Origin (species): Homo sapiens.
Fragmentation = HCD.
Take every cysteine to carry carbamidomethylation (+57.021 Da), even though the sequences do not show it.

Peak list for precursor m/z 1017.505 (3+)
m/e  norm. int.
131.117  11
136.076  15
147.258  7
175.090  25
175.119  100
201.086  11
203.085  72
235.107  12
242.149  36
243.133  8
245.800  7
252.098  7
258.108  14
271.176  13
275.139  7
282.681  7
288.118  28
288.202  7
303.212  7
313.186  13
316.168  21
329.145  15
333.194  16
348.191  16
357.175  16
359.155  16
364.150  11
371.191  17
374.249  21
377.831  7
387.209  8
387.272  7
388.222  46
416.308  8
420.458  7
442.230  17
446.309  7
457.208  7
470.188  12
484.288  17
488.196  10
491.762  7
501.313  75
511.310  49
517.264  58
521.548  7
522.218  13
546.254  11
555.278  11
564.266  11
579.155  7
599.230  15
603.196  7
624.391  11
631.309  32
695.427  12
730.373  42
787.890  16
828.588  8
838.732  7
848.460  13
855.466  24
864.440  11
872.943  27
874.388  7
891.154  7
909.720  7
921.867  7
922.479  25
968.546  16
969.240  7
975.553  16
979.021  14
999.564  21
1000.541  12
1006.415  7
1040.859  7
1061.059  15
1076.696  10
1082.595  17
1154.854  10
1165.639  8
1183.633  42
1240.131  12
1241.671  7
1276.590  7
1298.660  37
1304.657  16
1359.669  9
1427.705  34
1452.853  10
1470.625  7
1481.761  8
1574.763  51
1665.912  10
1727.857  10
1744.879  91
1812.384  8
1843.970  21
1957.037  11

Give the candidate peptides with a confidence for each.
MALQEASEAYLVGLFEDTNLCAIHAKR
Probability: 0.99
Could also be: nothing close

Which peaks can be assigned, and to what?
y1 (175.119), y15 (1744.879), b2 (203.085), y13 (1574.763), y4 (511.310), y10 (1183.633), y11 (1298.660), LQ internal (242.149), y12 (1427.705), EAS internal (288.118), y15(2+) (872.943), a2 (175.090), y16(2+) (922.479), y7 (855.466), y3 (374.249), y16 (1843.970), b3 (316.168), y9 (1082.595), LQE internal (371.191), ALQE internal (442.230), ASEA internal (359.155), y8 (968.546), y13(2+) (787.890), AYL internal (348.191), QEA internal (329.145), imm. Y (136.076), y17(2+) (979.021), QE internal (258.108), ALQ internal (313.186), AY internal (235.107), y6 (695.427), y15-17(2+) (864.440), EAY internal (364.150), y17 (1957.037), y5 (624.391), EA internal (201.086), y15-17 (1727.857), y24-17(2+) (1359.669), y10-18 (1165.639), y2 (303.212)

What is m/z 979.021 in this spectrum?
What appears at m/z 979.021 is y17(2+), namely the last 17 residues (LVGLFEDTNLCAIHAKR), charge 2+.